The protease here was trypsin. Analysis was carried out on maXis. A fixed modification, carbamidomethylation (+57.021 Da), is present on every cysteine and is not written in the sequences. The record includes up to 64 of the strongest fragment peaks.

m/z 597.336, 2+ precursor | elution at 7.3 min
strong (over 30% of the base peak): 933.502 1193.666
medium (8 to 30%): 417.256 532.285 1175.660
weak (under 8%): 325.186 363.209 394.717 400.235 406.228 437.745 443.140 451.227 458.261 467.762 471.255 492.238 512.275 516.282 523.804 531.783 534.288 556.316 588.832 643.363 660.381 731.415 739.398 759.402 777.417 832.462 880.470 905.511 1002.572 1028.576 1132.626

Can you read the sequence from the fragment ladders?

Precursor (2+) at m/z 597.336: neutral mass 1192.657 Da.

Reading the y ions from the C-terminus, with water plus a proton (19.018) as the start:
y(n) 417.256: +398.238 = an unassigned stretch
y(n) 532.285: +115.029 = D
y(n) 660.381: +128.096 = K
y(n) 731.415: +71.034 = A
y(n) 832.462: +101.047 = T
y(n) 933.502: +101.040 = T
Delta (MH+ - last y): 260.16 = a gap that may be F + L/I (this step gives no order)

We read the b series from the N-terminus, starting from a proton (1.007):
b(n) 534.288: +533.281 = an unassigned stretch
b(n) 777.417: +243.129 = a gap that may be D + K, or R + S (this step gives no order)
b(n) 905.511: +128.094 = K
The whole peptide (MH+ - H2O) lies 270.14 above the last b ion, matching a gap that may be N + R (this step gives no order)

What the steps support is <gap 260.16>TTAKDK<gap 270.14>; they leave the rest open.

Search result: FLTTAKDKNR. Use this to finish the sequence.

260.16 = FL (calculated 260.152)
270.14 = NR (calculated 270.144)
Calculated mass 1192.656 Da; observed 1192.657 Da.

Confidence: secure, 99%
Marked peaks: 417.256 y(3) | 532.285 y(4) | 660.381 y(5) | 731.415 y(6) | 832.462 y(7) | 933.502 y(8) | 523.804 y(9)(2+) | 534.288 b(5) | 777.417 b(7) | 905.511 b(8) | 400.235 y(3)-NH3 | 643.363 y(5)-NH3 | 458.261 y(8)-H2O(2+) | 1028.576 y(9)-H2O | 516.282 b(5)-H2O | 759.402 b(7)-H2O | 588.832 parent-NH3(2+) | 1193.666 parent